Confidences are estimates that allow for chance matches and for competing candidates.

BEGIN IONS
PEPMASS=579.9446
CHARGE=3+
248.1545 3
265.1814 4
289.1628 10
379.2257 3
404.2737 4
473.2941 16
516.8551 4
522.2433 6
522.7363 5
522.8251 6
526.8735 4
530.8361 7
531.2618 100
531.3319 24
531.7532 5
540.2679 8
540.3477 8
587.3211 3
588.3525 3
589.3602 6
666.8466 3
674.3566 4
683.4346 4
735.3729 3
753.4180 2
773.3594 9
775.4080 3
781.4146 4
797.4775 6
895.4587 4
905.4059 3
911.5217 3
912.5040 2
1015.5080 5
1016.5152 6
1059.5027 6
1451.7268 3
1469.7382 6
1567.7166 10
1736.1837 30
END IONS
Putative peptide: VAHS[+79.9663]DK[+4.0251]PGSTSTASFR[+6.0201], likely; or VAHSDK[+4.0251]PGS[+79.9663]TSTASFR[+6.0201], unlikely
The doubt is over which residue is modified.
Protein: Vesicle-associated membrane protein-associated protein A (VAPA, Q9P0L0) | Residues: 206-221 | Species: Homo sapiens | Neutral mass: 1736.812 Da
Annotation for the first candidate: 587.3211 [y(5)] | 666.8466 [y(13)-H3PO4 2+] | 674.3566 [y(6)] | 735.3729 [y(14)-H3PO4 2+] | 775.4080 [y(7)] | 1016.5152 [y(10)] | 1469.7382 [y(14)-H3PO4] | 1567.7166 [y(14)]

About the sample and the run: The sample analysed here came from Homo sapiens. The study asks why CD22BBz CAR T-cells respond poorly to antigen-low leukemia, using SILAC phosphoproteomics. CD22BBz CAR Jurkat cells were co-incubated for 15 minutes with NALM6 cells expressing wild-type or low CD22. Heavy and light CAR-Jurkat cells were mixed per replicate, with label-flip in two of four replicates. Protease for the digest: trypsin. Measured on Q Exactive HF-X. Note that fragments of known charge are reported as if singly charged.